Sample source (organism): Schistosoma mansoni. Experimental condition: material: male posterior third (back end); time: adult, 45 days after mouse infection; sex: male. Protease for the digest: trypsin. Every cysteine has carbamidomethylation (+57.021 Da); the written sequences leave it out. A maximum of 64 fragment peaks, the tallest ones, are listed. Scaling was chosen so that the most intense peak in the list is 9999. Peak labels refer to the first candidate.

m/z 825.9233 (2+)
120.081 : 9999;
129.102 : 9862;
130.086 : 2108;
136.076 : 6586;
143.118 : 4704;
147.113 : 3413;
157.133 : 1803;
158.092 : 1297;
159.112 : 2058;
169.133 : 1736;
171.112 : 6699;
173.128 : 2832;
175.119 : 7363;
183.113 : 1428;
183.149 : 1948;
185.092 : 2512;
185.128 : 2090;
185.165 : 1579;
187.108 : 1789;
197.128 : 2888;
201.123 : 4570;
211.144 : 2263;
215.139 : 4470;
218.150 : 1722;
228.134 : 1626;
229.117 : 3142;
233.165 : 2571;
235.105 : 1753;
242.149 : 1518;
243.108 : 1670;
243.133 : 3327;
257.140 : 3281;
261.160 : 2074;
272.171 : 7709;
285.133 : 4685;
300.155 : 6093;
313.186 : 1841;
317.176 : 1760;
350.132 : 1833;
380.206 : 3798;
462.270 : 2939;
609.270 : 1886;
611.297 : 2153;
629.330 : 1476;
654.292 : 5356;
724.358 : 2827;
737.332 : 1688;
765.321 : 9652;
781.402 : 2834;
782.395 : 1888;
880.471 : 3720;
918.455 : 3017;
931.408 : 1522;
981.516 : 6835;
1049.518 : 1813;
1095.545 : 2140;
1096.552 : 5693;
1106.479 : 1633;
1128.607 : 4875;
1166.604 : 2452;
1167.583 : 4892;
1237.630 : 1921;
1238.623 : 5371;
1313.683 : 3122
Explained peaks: 136.08 is immonium Y, 143.12 is a2, 158.09 is y1-NH3, 171.11 is b2, 175.12 is y1, 300.16 is b3, 611.30 is y4, 781.40 is y6, 880.47 is y7, 981.52 is y8, 1096.55 is y9, 1167.58 is y10, 1238.62 is y11
Candidate sequences:
1. AVELAAN(deam)TVGICYIR, 0.99
PTMs: deamidation on N7
Elemental formula: C72H119N19O23S
Monoisotopic mass: 1649.8447 Da
Matched intensity: 29%
Neutral mass: 1649.832 Da